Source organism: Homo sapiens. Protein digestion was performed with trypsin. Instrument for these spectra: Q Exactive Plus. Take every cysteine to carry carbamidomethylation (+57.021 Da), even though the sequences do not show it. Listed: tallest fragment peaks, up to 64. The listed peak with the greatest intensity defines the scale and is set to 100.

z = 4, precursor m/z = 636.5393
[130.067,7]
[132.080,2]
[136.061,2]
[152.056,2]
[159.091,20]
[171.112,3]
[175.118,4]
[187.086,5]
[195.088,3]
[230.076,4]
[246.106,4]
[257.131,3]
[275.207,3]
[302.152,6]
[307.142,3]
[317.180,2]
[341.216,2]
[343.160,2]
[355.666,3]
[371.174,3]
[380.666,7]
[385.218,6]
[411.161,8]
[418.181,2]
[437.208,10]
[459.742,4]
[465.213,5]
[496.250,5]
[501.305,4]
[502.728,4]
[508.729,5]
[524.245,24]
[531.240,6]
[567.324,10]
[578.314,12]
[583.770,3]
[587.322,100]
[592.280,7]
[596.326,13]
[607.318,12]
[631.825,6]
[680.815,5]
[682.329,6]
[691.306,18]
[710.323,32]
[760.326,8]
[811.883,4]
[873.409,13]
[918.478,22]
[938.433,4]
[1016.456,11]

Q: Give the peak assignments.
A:
b6	710.323
b5	524.245
y8-H3PO4	918.478
immonium W	159.091
y8	1016.456
b4	411.161
y12-H3PO4²⁺	631.825
a6	682.329
y8²⁺	508.729
a5	496.250
y12²⁺	680.815
y15-H3PO4²⁺	811.883
SSA internal	246.106
y4	501.305
y8-H3PO4²⁺	459.742
b8	938.433
b2	195.088
b6²⁺	355.666
y2	275.207
y7³⁺	307.142
IDN internal	343.160

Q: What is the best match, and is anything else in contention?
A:
1. HGTDLWIDNMSSAVPNHS[+79.9663]PEKK 0.99

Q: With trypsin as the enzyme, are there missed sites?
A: Yes; the enzyme missed 1, after K21.

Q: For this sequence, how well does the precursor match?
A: Calculated m/z 636.5401 implies an error of -1.2 ppm.

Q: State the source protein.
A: ADP-ribosylation factor GTPase-activating protein 2 (ARFGAP2, Q8N6H7), residues 129 to 150.